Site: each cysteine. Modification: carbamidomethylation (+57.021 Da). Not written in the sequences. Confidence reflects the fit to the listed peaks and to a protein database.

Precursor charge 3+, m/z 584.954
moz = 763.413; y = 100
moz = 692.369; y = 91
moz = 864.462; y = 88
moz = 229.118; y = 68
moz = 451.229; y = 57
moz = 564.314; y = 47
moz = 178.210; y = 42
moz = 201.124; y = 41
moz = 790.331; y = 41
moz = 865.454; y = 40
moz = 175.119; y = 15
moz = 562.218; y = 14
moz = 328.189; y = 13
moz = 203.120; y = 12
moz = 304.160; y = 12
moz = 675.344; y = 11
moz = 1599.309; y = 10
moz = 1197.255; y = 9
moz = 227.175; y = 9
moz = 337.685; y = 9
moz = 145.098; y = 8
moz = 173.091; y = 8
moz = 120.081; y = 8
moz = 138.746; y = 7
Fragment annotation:
  175.119 y1
  304.160 y2
  451.229 y3
  564.314 y4
  692.369 y5
  763.413 y6
  864.462 y7
  229.118 b2
  328.189 b3
  790.331 b7
  675.344 y5-NH3
  337.685 y5-H2O++
  201.124 a2
  145.098 internal TA-CO
  173.091 internal TA
  120.081 imm(F)
Top candidate: VEVMDTDVTAQLFER [0.99]
PTMs: none
Elemental formula: C75H121N19O27S
Calculated mass: 1751.8400 Da
Matched intensity: 81%
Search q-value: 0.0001
Residues the ladder does not order: V1-E2, M4-D7

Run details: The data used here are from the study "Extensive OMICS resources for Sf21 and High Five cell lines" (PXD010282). The study's record names Spodoptera frugiperda and Trichoplusia ni. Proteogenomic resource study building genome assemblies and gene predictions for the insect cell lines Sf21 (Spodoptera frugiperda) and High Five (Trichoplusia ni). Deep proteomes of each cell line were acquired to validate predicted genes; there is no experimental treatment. The sample: strain: High Five; material: cells; extract: tryptic peptides, high pH reversed-phase prefractionated; method: MaxQuant Andromeda peak list, HCD FTMS. The protein sample was treated with trypsin for digestion. Multiply charged fragments may be listed at their singly charged m/z, since the data were charge-deconvoluted.